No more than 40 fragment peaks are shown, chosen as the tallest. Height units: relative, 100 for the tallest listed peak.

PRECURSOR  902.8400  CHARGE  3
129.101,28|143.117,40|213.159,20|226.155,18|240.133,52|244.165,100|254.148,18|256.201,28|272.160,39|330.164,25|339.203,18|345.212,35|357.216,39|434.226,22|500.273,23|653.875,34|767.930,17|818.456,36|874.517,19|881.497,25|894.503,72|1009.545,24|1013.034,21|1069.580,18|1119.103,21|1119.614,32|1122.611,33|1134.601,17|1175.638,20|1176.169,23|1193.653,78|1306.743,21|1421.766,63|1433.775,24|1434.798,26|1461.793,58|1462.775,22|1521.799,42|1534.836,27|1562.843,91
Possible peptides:
#1 EKVIVILTDVYGNKFNNVLLTADK (confidence 90%)
Mods: none
Elemental formula: C124H204N30O37
Monoisotopic mass: 2705.5004 Da
Precursor mass error: -0.8 ppm
Backbone bonds with an ion: 7 of 23
Peaks accounted for: 434.23 (y4); 1134.60 (y10); 1433.78 (y13); 1013.03 (y18(2+)); 1069.58 (y19(2+)); 1119.10 (y20(2+)); 1175.64 (y21(2+)); 357.22 (b3); 129.10 (y1-18); 240.13 (b2-18); 339.20 (b3-18); 1119.61 (y20(2+) 13C)

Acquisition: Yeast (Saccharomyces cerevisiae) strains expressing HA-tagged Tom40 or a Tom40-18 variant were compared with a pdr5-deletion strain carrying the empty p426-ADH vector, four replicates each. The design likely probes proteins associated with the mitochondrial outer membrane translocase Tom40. The sample: organism: Saccharomyces cerevisiae. The peptides result from digestion with trypsin. The data were collected using HCD fragmentation.